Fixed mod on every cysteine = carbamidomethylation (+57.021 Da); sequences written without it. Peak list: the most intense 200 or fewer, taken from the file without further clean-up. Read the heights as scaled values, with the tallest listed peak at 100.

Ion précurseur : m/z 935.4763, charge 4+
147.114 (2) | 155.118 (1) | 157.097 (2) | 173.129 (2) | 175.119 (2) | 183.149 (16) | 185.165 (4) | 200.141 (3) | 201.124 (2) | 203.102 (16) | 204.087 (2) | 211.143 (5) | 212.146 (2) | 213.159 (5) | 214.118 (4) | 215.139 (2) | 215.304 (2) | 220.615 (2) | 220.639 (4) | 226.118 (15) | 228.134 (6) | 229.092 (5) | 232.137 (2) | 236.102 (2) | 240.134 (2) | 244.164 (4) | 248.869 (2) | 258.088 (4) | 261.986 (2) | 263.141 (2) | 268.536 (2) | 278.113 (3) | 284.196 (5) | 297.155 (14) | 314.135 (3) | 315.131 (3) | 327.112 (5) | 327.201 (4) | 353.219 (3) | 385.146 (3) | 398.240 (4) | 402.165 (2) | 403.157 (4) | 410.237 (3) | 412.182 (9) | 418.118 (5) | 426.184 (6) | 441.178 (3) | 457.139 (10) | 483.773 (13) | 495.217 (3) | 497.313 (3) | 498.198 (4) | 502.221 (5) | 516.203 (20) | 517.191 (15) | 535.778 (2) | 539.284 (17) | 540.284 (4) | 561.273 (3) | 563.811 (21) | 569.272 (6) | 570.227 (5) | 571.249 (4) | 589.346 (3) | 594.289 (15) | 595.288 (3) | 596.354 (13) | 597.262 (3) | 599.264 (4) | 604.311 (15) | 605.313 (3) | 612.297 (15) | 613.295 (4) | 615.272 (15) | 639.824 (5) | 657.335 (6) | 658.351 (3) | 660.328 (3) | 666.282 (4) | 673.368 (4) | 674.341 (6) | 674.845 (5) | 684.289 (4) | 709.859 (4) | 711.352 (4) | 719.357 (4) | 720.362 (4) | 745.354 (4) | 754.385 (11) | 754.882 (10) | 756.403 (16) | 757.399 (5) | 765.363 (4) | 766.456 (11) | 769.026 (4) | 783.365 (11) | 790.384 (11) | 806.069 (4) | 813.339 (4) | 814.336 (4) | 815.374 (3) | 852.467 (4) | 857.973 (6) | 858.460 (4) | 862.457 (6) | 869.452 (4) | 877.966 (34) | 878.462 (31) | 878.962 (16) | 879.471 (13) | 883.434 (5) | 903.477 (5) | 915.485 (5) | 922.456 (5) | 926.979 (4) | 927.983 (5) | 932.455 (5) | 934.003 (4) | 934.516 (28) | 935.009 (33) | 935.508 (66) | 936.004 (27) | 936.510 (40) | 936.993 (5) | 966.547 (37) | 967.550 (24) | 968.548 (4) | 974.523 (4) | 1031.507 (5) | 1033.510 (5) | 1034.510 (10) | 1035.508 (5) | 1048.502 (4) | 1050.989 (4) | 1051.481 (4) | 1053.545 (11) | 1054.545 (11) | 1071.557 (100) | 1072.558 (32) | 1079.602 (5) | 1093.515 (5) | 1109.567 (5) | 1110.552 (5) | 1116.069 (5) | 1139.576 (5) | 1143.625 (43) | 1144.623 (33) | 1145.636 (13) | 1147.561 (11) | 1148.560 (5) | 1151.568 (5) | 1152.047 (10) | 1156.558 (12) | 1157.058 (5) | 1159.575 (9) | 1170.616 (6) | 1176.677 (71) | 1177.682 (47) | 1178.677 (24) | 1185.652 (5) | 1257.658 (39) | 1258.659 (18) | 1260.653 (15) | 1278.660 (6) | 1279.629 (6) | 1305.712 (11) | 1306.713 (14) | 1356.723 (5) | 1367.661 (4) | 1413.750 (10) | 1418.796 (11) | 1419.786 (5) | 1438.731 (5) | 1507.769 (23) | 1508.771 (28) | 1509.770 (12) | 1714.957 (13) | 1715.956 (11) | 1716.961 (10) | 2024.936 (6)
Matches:
#1 VLALYNQHNPGASAAPCCVPQALEPLPIVYYVGR picked at isotope +1: 90%
Modified residues: only the fixed ones | Chemical formula: C169H261N45O47S2 | Protein: Transforming growth factor beta-1 proprotein (TGFB1, P01137) | Protein positions: 339-372 | Residues whose order the peaks leave open: V1-L2, L4-N9, P10-G11, S13-A14, P16-V19, P20-A22, P27-I28, Y30-V32
Peaks accounted for: y(1) (175.12), y(2) (232.14), y(5) (657.34), y(6) (756.40), y(8) (966.55), y(8)^2 (483.77), y(9) (1079.60), y(10) (1176.68), y(11) (1305.71), y(12) (1418.80), y(15) (1714.96), y(15)^2 (857.97), y(19)^2 (1116.07), y(20)^2 (1151.57), b(2) (213.16), b(3) (284.20), b(9) (1053.55), b(11)^2 (604.31), b(12) (1278.66), b(12)^2 (639.82), b(15) (1507.77), b(15)^2 (754.39), y(7)-NH3 (852.47), b(12)-H2O (1260.65), b(13)-H2O^2 (674.34), b(14)-H2O^2 (709.86), b(22)-NH3^2 (1152.05), a(2) (185.17), internal PGA (226.12), internal AAP (240.13), internal PQA (297.16), internal PQAL (410.24), internal PCC (418.12), internal PCCV (517.19), internal IVYY (539.28), internal IVYY isotope (540.28), b(13)-H2O^2 isotope (674.85), b(15)^2 isotope (754.88), y(8) isotope (967.55), y(8) 2nd isotope (968.55), b(9) isotope (1054.55), y(10) isotope (1177.68), y(10) 2nd isotope (1178.68), y(11) isotope (1306.71), b(15) isotope (1508.77), b(15) 2nd isotope (1509.77), y(15) isotope (1715.96), y(15) 2nd isotope (1716.96)

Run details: Origin (species): Homo sapiens. Sample conditions: strain: NB4; material: cells; medium: RPMI-1640; method: label-free nanoLC-MS/MS, Q Exactive, Top10 HCD. For digestion, trypsin was used. Peptide fragmentation: HCD.